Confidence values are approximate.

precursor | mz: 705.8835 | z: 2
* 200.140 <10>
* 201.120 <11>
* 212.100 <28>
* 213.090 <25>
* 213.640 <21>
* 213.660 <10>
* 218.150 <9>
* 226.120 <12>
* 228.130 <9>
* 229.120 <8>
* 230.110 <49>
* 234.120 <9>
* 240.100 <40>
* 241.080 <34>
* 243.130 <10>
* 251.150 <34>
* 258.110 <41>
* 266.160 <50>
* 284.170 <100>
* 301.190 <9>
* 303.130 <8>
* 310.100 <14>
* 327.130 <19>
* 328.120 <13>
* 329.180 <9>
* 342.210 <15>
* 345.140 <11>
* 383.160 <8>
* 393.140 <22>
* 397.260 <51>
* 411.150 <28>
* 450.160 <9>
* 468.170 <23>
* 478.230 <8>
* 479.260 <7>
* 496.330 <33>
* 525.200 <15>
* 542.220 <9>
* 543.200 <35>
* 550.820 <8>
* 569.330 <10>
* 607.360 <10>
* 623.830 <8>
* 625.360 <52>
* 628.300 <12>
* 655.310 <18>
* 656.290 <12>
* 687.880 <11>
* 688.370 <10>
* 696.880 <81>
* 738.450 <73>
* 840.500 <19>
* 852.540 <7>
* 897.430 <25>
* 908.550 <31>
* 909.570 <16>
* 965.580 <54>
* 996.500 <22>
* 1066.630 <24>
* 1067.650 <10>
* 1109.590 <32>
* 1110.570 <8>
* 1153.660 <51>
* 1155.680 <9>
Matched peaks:
int. EV: 229.120
a2: 230.110
b2-H2O: 240.100
b2-NH3: 241.080
int. LH: 251.150
b2: 258.110
y2-H2O: 266.160
y2: 284.170
int. STGG: 303.130
b3-H2O: 327.130
b3-NH3: 328.120
int. TGGI: 329.180
b3: 345.140
y3: 397.260
int. EVLH: 479.260
y4: 496.330
b6-H2O: 542.220
b6-NH3: 543.200
y5-H2O: 607.360
b12-H2O++: 623.830
y5: 625.360
b7-H2O: 655.310
b7-NH3: 656.290
p-H2O++: 696.880
y6: 738.450
b9-H2O: 897.430
y8: 908.550
y9: 965.580
b10-H2O: 996.500
y10: 1066.630
b11-H2O: 1109.590
b11-NH3: 1110.570
y11: 1153.660
Best match: QESTGGIIEVLHK, confident
Elemental formula: C61H103N17O21
Precursor mass error: +0.7 ppm
Explained intensity: 72%
Bonds covered: 9 of 12
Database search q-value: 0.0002
Protein match: Peroxisomal multifunctional enzyme type 2 (Hsd17b4, P97852)
Neutral mass: 1409.752 Da
Stretches of unproven order: Q1-E2, G6-I7, H12-K13

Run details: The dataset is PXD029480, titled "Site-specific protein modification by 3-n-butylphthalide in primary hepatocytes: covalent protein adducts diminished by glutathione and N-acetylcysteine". This one is from Rattus norvegicus. The study compares the hepatotoxicity of 3-n-butylphthalide and its major metabolites in primary human and rat hepatocytes, and maps covalent protein adducts formed by the reactive metabolite 3-OH-NBP. It also tests whether glutathione or N-acetylcysteine reduces these adducts. The single deposited run appears to be a control sample from rat hepatocytes. Protein digestion was performed with trypsin. Data were collected on Q Exactive HF-X.